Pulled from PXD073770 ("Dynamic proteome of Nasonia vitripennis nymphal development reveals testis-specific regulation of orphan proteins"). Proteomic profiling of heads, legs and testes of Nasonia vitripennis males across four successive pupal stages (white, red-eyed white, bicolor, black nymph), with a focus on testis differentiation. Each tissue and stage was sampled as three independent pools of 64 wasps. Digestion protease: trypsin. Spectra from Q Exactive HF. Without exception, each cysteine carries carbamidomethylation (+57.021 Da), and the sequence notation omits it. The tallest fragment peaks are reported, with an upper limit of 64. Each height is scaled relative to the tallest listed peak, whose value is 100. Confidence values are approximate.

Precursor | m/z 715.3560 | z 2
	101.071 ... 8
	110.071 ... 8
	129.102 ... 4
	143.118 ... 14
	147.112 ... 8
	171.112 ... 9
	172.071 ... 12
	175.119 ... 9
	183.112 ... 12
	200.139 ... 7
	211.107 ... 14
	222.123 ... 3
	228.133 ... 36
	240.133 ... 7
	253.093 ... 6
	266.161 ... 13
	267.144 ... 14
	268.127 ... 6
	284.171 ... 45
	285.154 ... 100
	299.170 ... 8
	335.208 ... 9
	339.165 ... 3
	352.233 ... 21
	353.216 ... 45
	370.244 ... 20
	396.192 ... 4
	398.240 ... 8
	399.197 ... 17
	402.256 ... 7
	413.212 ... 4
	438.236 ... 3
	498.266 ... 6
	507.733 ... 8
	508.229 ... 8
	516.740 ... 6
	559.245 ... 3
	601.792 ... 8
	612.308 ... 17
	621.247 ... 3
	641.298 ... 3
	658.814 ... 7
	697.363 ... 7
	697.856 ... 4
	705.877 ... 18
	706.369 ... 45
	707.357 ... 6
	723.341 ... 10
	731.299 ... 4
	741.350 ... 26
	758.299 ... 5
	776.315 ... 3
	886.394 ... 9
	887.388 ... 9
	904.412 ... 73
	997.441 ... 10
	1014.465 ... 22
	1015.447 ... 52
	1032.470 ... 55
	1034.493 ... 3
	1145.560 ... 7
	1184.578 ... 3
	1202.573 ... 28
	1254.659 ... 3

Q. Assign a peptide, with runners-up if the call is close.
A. LNGIQYENVDHK - 0.99

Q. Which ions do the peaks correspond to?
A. [(101.071, "imm. Q"), (110.071, "imm. H"), (129.102, "y1-18"), (143.118, "internal GI-28"), (147.112, "y1"), (171.112, "internal GI"), (172.071, "internal NG"), (200.139, "a2"), (211.107, "b2-17"), (228.133, "b2"), (253.093, "internal DH"), (266.161, "y2-18"), (267.144, "b3-18"), (268.127, "b3-17"), (284.171, "y2"), (285.154, "b3"), (299.170, "internal GIQ"), (370.244, "a4"), (398.240, "b4"), (399.197, "y3"), (413.212, "internal NGIQ"), (498.266, "y4"), (507.733, "y8-18^2+"), (508.229, "y8-17^2+"), (516.740, "y8^2+"), (601.792, "y10^2+"), (612.308, "y5"), (658.814, "y11^2+"), (723.341, "y6-18"), (741.350, "y6"), (886.394, "y7-18"), (887.388, "y7-17"), (904.412, "y7"), (1014.465, "y8-18"), (1015.447, "y8-17"), (1032.470, "y8"), (1145.560, "y9"), (1202.573, "y10")]

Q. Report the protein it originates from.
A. Failed axon connections (A0A7M7HDJ2), residues 137 to 148; the same sequence is also encoded elsewhere (other genes: 1).

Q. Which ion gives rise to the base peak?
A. Ion: b3. m/z: 285.154. Corresponds to the first 3 residues (LNG), charge 1+.